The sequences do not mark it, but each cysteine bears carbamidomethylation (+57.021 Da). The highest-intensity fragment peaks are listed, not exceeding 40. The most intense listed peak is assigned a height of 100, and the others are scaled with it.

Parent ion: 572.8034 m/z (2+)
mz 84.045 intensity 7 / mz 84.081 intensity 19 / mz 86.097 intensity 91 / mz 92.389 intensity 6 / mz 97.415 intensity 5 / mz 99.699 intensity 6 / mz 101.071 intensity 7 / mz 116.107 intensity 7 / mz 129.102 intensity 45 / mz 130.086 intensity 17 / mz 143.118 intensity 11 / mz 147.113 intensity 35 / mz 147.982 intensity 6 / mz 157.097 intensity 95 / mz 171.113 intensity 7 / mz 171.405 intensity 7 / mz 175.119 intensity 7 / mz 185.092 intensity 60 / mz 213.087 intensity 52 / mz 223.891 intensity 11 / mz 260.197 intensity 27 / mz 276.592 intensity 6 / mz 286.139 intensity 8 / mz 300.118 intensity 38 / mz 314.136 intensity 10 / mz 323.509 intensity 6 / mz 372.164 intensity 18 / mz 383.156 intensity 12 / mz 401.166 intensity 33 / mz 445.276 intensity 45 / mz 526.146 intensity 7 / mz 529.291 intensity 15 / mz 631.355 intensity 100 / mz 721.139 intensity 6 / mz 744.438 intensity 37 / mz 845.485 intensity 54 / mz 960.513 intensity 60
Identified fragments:
84.045,imm(Q-NH3)
84.081,imm(K-NH3)
86.097,imm(L/I)
101.071,imm(Q)
129.102,y1-H2O
130.086,y1-NH3
147.113,y1
157.097,a2
185.092,b2
213.087,internal-PD
260.197,y2
300.118,b3
314.136,internal-PDT
372.164,internal-WGQ
383.156,b4-H2O
401.166,b4
445.276,y4
529.291,y9++
631.355,y5
744.438,y6
845.485,y7
960.513,y8
First choice: SPDTIWGQLK
Certainty: high, 99%
Modified residues: none
Theoretical neutral mass: 1143.5924 Da
Error: -0.2 ppm
Organism: Nitrososphaera viennensis
Observed mass: 1143.592 Da
Order not fixed by the main ion series: G7-Q8

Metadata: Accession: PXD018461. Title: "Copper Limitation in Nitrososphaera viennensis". The sample comes from Nitrososphaera viennensis EN76. Sample details: strain: EN76; material: cells; treatment: copper limitation (TETA chelator); time: 13 days; extract: TRIzol protein extract. The digesting enzyme was trypsin. The instrument was Q Exactive Plus. Where isotope peaks gave a fragment's charge, it was converted to its singly charged m/z.